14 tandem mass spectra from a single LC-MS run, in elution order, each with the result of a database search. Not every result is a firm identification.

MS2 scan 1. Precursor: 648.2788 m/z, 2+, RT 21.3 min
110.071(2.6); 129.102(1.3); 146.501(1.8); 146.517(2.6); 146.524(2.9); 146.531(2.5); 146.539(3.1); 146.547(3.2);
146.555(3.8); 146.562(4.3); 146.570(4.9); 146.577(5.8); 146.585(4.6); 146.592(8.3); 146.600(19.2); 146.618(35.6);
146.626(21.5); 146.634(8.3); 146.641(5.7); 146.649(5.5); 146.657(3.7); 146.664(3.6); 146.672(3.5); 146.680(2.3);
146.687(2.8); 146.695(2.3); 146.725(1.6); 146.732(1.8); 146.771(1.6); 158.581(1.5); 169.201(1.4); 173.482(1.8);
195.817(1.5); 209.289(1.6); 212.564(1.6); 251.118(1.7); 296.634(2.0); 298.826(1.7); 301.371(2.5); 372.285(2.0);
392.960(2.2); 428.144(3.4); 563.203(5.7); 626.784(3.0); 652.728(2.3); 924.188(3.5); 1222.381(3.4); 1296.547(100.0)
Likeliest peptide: unidentified

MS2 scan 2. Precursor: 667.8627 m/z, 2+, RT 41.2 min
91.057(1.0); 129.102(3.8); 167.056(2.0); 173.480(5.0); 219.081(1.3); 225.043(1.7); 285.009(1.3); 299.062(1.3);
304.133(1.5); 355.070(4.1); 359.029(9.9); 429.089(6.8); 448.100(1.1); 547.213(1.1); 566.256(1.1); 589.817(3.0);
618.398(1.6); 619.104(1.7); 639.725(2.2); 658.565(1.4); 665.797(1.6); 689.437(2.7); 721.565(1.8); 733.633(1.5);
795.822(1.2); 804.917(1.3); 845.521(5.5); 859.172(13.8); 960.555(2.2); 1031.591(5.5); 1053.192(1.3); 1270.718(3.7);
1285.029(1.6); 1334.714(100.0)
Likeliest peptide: no confident match

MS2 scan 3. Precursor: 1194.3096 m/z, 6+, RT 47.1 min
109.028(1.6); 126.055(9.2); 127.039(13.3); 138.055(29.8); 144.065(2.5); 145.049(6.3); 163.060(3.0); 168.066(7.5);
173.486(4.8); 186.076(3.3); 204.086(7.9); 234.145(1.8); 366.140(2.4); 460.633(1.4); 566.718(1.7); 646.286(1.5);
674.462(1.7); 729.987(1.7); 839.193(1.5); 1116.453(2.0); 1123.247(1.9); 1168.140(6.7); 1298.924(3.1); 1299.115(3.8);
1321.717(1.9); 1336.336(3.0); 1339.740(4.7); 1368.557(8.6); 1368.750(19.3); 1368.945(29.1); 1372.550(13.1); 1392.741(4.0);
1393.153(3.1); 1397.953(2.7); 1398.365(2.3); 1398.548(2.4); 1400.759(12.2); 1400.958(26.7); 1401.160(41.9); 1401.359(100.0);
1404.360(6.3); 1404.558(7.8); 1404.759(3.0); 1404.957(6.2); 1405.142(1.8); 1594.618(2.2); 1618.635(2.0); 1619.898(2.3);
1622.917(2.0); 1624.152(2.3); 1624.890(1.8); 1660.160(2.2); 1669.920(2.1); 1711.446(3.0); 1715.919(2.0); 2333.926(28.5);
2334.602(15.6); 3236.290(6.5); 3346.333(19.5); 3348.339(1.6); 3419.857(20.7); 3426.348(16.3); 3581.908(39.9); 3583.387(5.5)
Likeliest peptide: none found

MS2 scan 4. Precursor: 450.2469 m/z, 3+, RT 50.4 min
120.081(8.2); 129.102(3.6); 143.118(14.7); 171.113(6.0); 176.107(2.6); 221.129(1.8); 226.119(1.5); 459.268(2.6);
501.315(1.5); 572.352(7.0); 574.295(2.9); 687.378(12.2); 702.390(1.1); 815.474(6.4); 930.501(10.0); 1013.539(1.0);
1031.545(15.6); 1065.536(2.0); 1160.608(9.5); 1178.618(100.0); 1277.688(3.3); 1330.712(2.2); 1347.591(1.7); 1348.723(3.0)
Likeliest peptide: AVFTDKDANVRL
Est. probability: 99%
Chemical formula: C59H97N17O19
Theoretical neutral mass: 1347.7147 Da
Precursor error: +3.1 ppm
Share of listed intensity explained: 90%
Annotated peaks: 1178.618 [y10], 1031.545 [y9], 143.118 [a2], 687.378 [y6], 930.501 [y8], 1160.608 [y10-H2O], 120.081 [immonium F], 572.352 [y5], 815.474 [y7], 171.113 [b2], 1277.688 [y11], 1348.723 [precursor], 501.315 [y4], 1013.539 [y9-H2O]

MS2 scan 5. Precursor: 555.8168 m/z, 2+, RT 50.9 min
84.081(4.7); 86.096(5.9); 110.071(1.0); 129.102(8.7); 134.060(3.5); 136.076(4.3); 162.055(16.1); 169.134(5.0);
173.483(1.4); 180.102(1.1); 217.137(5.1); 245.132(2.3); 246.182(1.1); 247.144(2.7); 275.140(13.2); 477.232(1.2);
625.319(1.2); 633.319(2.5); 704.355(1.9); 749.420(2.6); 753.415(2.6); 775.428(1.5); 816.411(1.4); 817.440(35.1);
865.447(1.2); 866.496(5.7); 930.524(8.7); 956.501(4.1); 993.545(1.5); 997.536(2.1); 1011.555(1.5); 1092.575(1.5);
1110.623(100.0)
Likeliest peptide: LMLKDYTKV
Est. probability: 90%
Chemical formula: C51H87N11O14S
Theoretical neutral mass: 1109.6155 Da
Precursor error: +3.2 ppm
Share of listed intensity explained: 55%
Annotated peaks: 1110.623 [precursor], 86.096 [immonium L/I], 866.496 [y7], 217.137 [a2], 84.081 [immonium K-NH3], 136.076 [immonium Y], 753.415 [y6], 245.132 [b2], 997.536 [y8], 993.545 [b8], 865.447 [b7], 625.319 [y5], 246.182 [y2]

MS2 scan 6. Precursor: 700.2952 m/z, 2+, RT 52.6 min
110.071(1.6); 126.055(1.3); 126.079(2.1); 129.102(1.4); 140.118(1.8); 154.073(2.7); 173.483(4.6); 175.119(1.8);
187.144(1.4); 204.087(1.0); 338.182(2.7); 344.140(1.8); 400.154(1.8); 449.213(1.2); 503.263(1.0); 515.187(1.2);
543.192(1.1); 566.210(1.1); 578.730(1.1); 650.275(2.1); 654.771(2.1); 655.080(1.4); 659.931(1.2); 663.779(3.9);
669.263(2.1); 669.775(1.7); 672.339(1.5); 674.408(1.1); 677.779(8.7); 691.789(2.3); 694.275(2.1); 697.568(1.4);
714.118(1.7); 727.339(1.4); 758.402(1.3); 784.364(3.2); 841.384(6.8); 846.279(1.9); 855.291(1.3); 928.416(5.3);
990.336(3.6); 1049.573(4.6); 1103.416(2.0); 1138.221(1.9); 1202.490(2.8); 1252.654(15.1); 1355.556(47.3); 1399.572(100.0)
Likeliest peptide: GAEDADGIDM[Oxidation]AYR
Est. probability: 40%
Annotated peaks: 1399.572 [precursor], 841.384 [y7], 784.364 [y6], 338.182 [y2], 691.789 [precursor-NH3++], 175.119 [y1]

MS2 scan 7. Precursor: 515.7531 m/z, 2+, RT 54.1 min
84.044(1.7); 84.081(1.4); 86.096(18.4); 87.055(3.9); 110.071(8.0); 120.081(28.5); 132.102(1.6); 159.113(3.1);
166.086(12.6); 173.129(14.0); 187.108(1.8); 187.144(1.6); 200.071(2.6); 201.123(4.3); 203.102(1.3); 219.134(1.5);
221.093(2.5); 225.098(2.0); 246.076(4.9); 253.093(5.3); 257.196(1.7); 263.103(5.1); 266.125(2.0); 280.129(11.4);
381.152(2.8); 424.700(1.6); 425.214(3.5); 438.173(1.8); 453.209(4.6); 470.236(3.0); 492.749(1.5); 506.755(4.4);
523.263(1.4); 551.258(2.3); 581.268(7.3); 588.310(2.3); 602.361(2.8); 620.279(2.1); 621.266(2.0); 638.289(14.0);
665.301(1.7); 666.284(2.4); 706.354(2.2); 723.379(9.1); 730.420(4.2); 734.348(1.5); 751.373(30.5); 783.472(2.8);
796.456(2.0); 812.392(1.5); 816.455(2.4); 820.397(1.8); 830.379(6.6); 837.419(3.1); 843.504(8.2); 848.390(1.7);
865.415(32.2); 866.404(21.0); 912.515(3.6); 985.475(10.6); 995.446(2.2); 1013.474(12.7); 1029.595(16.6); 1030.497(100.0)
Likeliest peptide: SLDHQGINF
Est. probability: 95%
Chemical formula: C45H67N13O15
Theoretical neutral mass: 1029.4880 Da
Precursor error: +3.6 ppm
Share of listed intensity explained: 71%
Annotated peaks: 1030.497 [precursor], 865.415 [b8], 751.373 [b7], 120.081 [immonium F], 86.096 [immonium L/I], 173.129 [a2], 638.289 [b6], 166.086 [y1], 280.129 [y2], 723.379 [a7], 110.071 [immonium H], 581.268 [b5], 830.379 [y7], 253.093 [int. DH], 263.103 [y2-NH3], 453.209 [b4], 201.123 [b2], 87.055 [immonium N], 425.214 [a4], 837.419 [a8], 381.152 [int. DHQ], 620.279 [b6-H2O], 621.266 [b6-NH3], 225.098 [int. DH-CO], 266.125 [int. HQ], 438.173 [int. DHQG], 848.390 [b8-NH3], 84.044 [immonium Q-NH3], 424.700 [b8-NH3++], 734.348 [b7-NH3]

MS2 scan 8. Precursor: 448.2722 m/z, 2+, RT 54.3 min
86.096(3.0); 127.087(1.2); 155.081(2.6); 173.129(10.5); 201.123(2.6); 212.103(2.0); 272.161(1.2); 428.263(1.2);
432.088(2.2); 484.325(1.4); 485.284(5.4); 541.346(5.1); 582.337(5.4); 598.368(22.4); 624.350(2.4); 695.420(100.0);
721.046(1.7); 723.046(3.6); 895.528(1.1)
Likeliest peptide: SIPGGPVRL
Est. probability: 95%
Chemical formula: C40H70N12O11
Theoretical neutral mass: 894.5287 Da
Precursor error: +1.3 ppm
Share of listed intensity explained: 86%
Annotated peaks: 695.420 [y7], 598.368 [y6], 173.129 [a2], 541.346 [y5], 86.096 [immonium L/I], 201.123 [b2], 155.081 [int. PG], 212.103 [int. PGG], 484.325 [y4], 127.087 [int. PG-CO]

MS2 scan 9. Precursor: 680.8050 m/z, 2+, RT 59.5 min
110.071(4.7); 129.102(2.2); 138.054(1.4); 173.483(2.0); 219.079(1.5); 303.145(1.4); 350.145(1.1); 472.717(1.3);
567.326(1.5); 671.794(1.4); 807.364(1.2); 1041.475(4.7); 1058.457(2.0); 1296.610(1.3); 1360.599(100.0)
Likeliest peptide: AM[Oxidation]TPHDFIEHF
Est. probability: 90%
Chemical formula: C62H85N15O18S
Theoretical neutral mass: 1359.5918 Da
Precursor error: +2.7 ppm
Share of listed intensity explained: 93%
Annotated peaks: 1360.599 [precursor], 110.071 [immonium H], 1041.475 [y8], 1058.457 [b9], 219.079 [b2], 671.794 [precursor-H2O++], 303.145 [y2], 472.717 [y7++], 807.364 [y6]

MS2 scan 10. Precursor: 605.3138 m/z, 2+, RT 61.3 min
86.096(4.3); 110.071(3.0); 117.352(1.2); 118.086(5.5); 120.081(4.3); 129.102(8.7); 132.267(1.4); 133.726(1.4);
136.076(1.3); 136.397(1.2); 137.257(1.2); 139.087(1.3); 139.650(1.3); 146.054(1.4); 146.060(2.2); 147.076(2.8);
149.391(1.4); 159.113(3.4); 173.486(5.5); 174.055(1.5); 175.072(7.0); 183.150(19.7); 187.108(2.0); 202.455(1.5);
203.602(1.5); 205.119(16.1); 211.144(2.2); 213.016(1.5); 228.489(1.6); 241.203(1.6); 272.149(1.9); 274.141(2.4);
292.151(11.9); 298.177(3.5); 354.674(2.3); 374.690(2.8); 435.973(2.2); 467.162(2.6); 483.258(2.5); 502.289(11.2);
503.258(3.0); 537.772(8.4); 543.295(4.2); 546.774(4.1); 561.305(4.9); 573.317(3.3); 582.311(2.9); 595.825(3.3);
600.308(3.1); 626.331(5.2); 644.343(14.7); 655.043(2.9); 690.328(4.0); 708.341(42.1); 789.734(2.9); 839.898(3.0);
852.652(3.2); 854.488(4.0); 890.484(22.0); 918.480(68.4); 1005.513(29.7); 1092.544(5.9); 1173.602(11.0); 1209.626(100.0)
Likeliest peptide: LTQFMSIPSSV
Est. probability: 80%
Annotated peaks: 1209.626 [precursor], 918.480 [b8], 708.341 [b6], 1005.513 [b9], 890.484 [a8], 183.150 [int. IP-CO], 205.119 [y2], 292.151 [y3], 502.289 [y5], 175.072 [int. SS], 1092.544 [b10], 118.086 [y1], 86.096 [immonium L/I], 120.081 [immonium F], 690.328 [b6-H2O], 298.177 [int. SIP], 147.076 [int. SS-CO], 274.141 [y3-H2O], 211.144 [int. IP], 187.108 [y2-H2O]

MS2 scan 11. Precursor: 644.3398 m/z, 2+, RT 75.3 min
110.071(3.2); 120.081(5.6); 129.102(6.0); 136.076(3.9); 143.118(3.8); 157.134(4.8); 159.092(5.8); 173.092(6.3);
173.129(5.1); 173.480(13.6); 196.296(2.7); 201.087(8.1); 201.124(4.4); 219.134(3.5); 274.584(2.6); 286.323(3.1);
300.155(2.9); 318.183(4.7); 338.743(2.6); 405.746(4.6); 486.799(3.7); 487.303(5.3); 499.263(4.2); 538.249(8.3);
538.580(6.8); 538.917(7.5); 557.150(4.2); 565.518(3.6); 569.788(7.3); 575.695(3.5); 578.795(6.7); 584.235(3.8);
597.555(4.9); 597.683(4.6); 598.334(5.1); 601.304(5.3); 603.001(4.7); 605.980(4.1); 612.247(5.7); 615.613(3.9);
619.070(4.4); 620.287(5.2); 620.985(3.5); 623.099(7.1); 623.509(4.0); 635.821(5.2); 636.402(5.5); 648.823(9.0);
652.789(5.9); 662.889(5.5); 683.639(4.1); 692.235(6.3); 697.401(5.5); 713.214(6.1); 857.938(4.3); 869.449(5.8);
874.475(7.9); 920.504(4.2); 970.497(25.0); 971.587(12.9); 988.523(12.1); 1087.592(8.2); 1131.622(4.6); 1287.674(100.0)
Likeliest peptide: AEVNADRITWL
Est. probability: 95%
Chemical formula: C57H90N16O18
Theoretical neutral mass: 1286.6619 Da
Precursor error: +2.4 ppm
Share of listed intensity explained: 44%
Annotated peaks: 1287.674 [precursor], 970.497 [b9], 988.523 [y8], 1087.592 [y9], 201.087 [b2], 874.475 [y7], 569.788 [b10-H2O++], 578.795 [b10++], 173.092 [a2], 869.449 [b8], 159.092 [immonium W], 635.821 [precursor-NH3++], 318.183 [y2], 300.155 [b3]

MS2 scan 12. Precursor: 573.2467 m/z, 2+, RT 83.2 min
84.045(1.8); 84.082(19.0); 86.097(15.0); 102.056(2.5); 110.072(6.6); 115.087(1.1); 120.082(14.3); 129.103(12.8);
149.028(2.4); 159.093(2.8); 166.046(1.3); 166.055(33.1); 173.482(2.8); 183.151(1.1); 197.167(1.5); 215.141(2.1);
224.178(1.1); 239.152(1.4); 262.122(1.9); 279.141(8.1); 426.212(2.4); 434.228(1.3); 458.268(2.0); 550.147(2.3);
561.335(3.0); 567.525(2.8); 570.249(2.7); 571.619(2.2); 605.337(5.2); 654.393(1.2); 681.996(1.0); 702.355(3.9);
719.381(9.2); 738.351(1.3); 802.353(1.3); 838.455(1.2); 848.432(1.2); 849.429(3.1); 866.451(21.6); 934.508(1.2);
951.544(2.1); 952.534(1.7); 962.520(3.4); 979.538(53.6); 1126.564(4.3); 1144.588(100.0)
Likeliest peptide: unknown

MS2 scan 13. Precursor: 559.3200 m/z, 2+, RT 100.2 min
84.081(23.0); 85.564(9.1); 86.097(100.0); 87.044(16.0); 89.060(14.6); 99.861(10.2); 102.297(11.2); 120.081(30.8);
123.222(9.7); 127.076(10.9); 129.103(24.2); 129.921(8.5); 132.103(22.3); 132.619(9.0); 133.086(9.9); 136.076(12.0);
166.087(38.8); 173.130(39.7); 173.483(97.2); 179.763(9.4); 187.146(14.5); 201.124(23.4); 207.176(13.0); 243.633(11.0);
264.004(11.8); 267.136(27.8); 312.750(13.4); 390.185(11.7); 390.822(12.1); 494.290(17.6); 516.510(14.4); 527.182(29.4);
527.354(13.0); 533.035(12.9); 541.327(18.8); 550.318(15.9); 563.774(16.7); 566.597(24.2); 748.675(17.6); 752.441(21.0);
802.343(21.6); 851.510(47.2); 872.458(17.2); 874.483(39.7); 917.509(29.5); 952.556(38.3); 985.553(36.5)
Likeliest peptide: SLLKYFVTF
Est. probability: 75%
Annotated peaks: 86.097 [immonium L/I], 851.510 [b7], 173.130 [a2], 166.087 [y1], 952.556 [b8], 120.081 [immonium F], 917.509 [y7], 267.136 [y2], 201.124 [b2], 84.081 [immonium K-NH3], 752.441 [b6], 550.318 [precursor-H2O++], 136.076 [immonium Y]

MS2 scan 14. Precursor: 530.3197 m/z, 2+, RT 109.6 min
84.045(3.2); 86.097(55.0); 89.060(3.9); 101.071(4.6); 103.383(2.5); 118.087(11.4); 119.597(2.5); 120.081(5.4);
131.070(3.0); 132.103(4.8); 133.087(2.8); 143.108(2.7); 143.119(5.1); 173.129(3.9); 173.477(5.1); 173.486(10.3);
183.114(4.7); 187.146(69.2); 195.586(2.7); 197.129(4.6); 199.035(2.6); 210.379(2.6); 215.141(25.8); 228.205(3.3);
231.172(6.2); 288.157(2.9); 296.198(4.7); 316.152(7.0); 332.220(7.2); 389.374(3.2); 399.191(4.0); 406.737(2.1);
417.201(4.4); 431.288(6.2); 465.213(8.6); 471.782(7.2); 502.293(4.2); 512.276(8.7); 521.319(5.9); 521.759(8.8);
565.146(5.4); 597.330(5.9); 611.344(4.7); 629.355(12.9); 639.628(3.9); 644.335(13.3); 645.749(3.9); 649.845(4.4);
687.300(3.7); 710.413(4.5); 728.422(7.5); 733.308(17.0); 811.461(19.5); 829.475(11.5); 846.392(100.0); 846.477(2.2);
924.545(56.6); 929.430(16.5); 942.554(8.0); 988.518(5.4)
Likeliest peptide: TLSDIVVTLV
Est. probability: 98%
Chemical formula: C48H86N10O16
Theoretical neutral mass: 1058.6223 Da
Precursor error: +2.4 ppm
Share of listed intensity explained: 53%
Annotated peaks: 187.146 [a2], 924.545 [b9-H2O], 86.097 [immonium L/I], 215.141 [b2], 811.461 [b8-H2O], 629.355 [b6], 829.475 [b8], 118.087 [y1], 512.276 [b5-H2O], 942.554 [b9], 728.422 [b7], 332.220 [y3], 316.152 [int. LSD], 231.172 [y2], 431.288 [y4], 521.319 [precursor-H2O++], 611.344 [b6-H2O], 197.129 [b2-H2O], 710.413 [b7-H2O], 417.201 [b4], 399.191 [b4-H2O]

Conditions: Source organism: Homo sapiens. Recorded for this sample: run type: fraction series; strain: SK-N-MC expressing HLA-A*02:01; material: cells; health: Ewing sarcoma; treatment: untreated; extract: HLA class I peptides (bb7.2 immunoprecipitation); fraction: 9. No protease digestion was performed before the peptides were measured. Acquisition instrument: Orbitrap Fusion.